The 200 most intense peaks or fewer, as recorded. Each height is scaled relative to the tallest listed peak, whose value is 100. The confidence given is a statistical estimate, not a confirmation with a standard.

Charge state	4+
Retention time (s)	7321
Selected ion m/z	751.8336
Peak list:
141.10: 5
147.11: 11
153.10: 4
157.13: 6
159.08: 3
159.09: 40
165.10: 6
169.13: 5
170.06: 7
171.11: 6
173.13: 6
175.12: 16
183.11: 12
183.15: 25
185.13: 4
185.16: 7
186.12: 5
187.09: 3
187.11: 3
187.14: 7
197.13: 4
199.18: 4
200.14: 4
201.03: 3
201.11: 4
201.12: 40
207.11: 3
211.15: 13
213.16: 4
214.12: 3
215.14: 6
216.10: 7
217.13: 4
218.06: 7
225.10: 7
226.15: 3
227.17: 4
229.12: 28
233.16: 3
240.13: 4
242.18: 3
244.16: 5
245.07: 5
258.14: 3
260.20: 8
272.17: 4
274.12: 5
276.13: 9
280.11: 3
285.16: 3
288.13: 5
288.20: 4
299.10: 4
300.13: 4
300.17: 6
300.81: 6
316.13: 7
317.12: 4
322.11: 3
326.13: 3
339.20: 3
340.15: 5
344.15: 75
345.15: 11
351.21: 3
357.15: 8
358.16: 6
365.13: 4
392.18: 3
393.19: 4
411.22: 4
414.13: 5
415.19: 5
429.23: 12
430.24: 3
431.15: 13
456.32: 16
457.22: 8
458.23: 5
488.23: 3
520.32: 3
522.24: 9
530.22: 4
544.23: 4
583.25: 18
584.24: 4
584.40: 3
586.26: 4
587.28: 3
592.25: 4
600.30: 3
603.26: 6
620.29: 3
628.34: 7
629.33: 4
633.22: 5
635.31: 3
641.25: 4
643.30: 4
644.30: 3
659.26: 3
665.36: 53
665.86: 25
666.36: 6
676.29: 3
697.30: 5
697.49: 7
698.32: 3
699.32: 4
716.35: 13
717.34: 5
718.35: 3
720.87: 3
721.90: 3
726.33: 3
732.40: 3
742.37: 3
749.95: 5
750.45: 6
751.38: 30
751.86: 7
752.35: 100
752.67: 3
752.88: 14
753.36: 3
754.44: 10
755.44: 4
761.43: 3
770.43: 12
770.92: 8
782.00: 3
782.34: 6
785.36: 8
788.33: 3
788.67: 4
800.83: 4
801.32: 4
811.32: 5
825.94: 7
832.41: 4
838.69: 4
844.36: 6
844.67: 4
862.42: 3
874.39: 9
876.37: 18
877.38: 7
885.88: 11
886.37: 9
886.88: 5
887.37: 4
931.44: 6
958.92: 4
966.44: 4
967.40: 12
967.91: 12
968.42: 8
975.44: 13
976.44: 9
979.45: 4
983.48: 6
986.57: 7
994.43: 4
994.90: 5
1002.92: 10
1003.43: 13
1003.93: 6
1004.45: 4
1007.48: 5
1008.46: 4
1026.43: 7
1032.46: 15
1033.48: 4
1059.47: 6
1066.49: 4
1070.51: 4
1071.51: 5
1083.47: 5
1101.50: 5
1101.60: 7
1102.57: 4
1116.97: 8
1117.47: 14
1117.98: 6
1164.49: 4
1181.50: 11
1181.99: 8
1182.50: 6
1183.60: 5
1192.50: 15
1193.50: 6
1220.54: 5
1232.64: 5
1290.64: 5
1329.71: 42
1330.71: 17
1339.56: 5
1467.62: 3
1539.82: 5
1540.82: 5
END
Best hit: LDDLWEDIAYGLHDQGHSQNNPEGHSG [99%]
Molecular formula: C128H182N38O47
Calculated monoisotopic mass: 3003.3020 Da
Precursor mass error: +1.1 ppm
Cleavages seen: 17 of 26
Species: Rattus norvegicus
Residues the ladder does not order: L1-D2, G11-L12, H13-H17, P22-E23, H25-G27
Ions assigned: 159.09 Imm-W, 201.12 a2, 229.12 b2, 300.13 y3, 326.13 b3-H2O, 340.15 y7-H2O^2, 344.15 b3, 345.15 b3 iso1, 357.15 y4, 358.16 int(EDI), 429.23 a4, 430.24 a4 iso1, 431.15 int(WED), 457.22 b4, 530.22 int(DDLW), 544.23 int(DLWE), 583.25 y6, 643.30 b5, 697.30 y7, 800.83 y15^2, 811.32 y8, 885.88 y17^2, 967.40 y18^2, 967.91 y18^2 iso1, 994.43 y19-NH3^2, 1002.92 y19^2, 1026.43 y10, 1033.48 b18^2, 1059.47 y20^2, 1071.51 b9, 1116.97 y21^2, 1117.47 y21^2 iso1, 1117.98 y21^2 iso2, 1181.50 y22^2, 1181.99 y22^2 iso1, 1182.50 y22^2 iso2
Probably co-isolated: KTEEDLC[Carbamidomethyl]VGC[Carbamidomethyl]FQPIPMDSSDLKPVLK, charge 4, m/z 752.37; its peaks: 147.11 y1, 260.20 y2, 456.32 y4, 488.23 b4, 603.26 b5, 716.35 b6, 876.37 b7, 975.44 b8, 1032.46 b9, 1101.60 y10, 1192.50 b10, 1329.71 y12, 1339.56 b11, 1467.62 b12

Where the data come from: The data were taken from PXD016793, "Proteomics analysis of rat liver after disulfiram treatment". Sample organism: Rattus norvegicus. Experimental condition: strain: Sprague-Dawley; material: liver; treatment: disulfiram; dose: 100 mg/kg body weight; medium: standard diet; time: 12 weeks. The protein sample was treated with trypsin for digestion. Acquisition: HCD on Q Exactive.